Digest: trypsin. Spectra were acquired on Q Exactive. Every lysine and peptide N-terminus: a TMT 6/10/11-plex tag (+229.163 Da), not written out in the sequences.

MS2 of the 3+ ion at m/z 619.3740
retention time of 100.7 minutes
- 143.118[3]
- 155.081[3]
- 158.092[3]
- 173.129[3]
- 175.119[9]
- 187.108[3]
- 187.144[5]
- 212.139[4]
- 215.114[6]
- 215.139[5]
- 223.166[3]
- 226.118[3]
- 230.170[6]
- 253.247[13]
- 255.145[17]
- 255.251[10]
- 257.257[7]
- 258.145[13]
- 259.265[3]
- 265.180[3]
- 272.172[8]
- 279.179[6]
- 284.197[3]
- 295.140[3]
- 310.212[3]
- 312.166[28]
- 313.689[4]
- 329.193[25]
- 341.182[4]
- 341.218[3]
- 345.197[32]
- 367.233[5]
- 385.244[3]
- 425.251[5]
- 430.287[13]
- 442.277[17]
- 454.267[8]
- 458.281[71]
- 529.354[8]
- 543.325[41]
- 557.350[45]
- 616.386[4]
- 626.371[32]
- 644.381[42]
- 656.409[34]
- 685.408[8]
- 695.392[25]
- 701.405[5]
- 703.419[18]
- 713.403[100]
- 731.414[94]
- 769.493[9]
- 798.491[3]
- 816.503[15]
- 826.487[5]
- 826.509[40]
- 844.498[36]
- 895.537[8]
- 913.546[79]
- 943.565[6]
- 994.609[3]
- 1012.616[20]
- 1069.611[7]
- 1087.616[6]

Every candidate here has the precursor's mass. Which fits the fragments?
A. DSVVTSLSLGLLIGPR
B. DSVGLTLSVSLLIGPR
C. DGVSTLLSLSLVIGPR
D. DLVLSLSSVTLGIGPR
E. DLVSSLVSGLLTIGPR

DLVSSLVSGLLTIGPR (E). Count the b and y ions that match: 6 for A, 6 for B, 5 for C, 7 for D and 18 for E.

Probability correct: 0.99
Assignments:
- GP internal, 155.08
- y1-NH3, 158.09
- y1, 175.12
- VS internal, 187.11
- LT-CO internal, 187.14
- LT internal, 215.14
- cleaved tag, 230.17
- y2-NH3, 255.15
- SGL internal, 258.15
- y2, 272.17
- GLL internal, 284.20
- y3-NH3, 312.17
- y3, 329.19
- b1, 345.20
- GLLT internal, 385.24
- y4-NH3, 425.25
- a2, 430.29
- y4, 442.28
- b2, 458.28
- a3, 529.35
- y5, 543.33
- b3, 557.35
- a4, 616.39
- b4-H2O, 626.37
- b4, 644.38
- y6, 656.41
- a5, 703.42
- b5-H2O, 713.40
- b5, 731.41
- y7, 769.49
- a6, 816.50
- b6-H2O, 826.49
- y8, 826.51
- b6, 844.50
- y9-H2O, 895.54
- y9, 913.55
- b7, 943.57
- y10-H2O, 994.61
- y10, 1012.62
- b9-H2O, 1069.61
- b9, 1087.62